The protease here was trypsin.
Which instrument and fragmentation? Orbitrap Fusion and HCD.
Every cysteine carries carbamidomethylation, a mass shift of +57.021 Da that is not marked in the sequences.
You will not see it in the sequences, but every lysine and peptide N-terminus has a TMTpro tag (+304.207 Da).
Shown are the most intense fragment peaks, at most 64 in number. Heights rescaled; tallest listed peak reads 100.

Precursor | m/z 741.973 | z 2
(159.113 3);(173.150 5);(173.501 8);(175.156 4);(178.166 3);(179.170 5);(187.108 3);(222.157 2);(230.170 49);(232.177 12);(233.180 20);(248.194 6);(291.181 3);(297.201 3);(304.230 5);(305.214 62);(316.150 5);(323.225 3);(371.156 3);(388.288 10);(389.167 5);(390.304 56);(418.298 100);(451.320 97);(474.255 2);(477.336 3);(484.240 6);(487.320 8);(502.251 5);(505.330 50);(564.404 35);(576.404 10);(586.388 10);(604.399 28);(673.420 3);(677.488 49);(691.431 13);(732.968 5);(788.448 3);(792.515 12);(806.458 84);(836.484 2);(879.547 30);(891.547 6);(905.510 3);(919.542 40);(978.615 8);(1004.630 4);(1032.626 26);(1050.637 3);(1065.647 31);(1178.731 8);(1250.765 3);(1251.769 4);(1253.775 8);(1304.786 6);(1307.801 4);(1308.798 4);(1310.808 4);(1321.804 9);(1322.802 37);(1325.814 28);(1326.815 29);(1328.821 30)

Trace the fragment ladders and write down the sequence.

Taking the precursor at m/z 741.973 with its charge of 2+, we get a neutral mass of 1481.931 Da.

y ladder (C-terminus first), start = water + proton (19.018):
y1 451.320: +432.302 = K(+304.21)
y2 564.404: +113.084 = L/I
y3 677.488: +113.084 = L/I
y4 792.515: +115.027 = D
y5 879.547: +87.032 = S
y6 978.615: +99.068 = V
y7 1065.647: +87.032 = S
Whole peptide (MH+) minus the last y ion: 417.29 = L/I with the terminal +304.21

Reading from the N-terminal end, the b series starts at a proton (1.007):
b1 418.298: +417.291 = L/I with the terminal +304.21
b2 505.330: +87.032 = S
b3 604.399: +99.069 = V
b4 691.431: +87.032 = S
b5 806.458: +115.027 = D
b6 919.542: +113.084 = L/I
b7 1032.626: +113.084 = L/I
MH+ less water exceeds the last b ion by 432.30, corresponding to K(+304.21)

matched_peptide = ISVSDLLK; calculated_mass = 1481.931 Da. Note that the steps do not separate L from I.

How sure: very strong, 99%
Assigned peaks:
| m/z | ion |
|---|---|
| 451.320 | y1 |
| 564.404 | y2 |
| 677.488 | y3 |
| 792.515 | y4 |
| 879.547 | y5 |
| 978.615 | y6 |
| 1065.647 | y7 |
| 418.298 | b1 |
| 505.330 | b2 |
| 604.399 | b3 |
| 691.431 | b4 |
| 806.458 | b5 |
| 919.542 | b6 |
| 1032.626 | b7 |
| 487.320 | b2-H2O |
| 586.388 | b3-H2O |
| 673.420 | b4-H2O |
| 788.448 | b5-H2O |
| 390.304 | a1 |
| 477.336 | a2 |
| 576.404 | a3 |
| 891.547 | a6 |
| 1004.630 | a7 |
| 732.968 | precursor-H2O++ |
| 159.113 | internal-SV-CO |
| 187.108 | internal-SV |
| 316.150 | internal-SDL |
| 389.167 | internal-SVSD |
| 305.214 | cleaved tag |